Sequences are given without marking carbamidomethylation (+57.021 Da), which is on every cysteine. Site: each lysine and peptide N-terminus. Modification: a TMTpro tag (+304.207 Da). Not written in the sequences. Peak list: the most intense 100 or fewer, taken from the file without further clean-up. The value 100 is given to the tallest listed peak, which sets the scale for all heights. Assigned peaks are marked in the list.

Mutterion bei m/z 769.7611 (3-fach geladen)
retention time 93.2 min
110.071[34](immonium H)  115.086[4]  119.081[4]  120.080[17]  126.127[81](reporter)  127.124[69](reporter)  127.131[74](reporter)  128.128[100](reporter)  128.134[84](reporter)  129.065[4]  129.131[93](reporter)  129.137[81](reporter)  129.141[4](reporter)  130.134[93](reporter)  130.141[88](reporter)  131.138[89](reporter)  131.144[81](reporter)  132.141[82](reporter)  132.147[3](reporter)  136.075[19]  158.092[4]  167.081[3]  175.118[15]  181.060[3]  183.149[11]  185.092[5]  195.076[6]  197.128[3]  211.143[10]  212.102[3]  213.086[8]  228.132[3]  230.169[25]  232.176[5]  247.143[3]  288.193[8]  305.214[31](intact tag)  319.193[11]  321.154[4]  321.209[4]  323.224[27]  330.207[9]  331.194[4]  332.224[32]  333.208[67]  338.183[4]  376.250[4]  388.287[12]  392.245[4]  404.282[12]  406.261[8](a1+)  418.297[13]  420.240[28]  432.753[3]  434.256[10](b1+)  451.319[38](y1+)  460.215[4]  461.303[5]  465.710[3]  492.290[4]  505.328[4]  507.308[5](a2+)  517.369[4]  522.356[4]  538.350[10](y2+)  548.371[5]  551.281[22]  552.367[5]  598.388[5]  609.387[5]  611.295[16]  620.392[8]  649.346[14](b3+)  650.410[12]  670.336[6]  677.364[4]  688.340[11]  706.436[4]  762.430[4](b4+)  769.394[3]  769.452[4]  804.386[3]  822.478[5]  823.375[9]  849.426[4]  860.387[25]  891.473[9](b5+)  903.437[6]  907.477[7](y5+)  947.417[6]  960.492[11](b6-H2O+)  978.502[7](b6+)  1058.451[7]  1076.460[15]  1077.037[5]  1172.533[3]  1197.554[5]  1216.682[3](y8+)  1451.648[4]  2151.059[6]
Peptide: ETNLESLPLVDTH[Oxidation]SK (prob. 0.70)
Neutral mass: 2306.261 Da

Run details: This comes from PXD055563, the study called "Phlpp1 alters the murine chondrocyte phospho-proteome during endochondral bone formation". Sample from Mus musculus. Recorded for this sample: material: chondrocytes; extract: total protein (unenriched); fraction: 11. Proteolysis: trypsin. Mass spectrometer used: Orbitrap Fusion Lumos.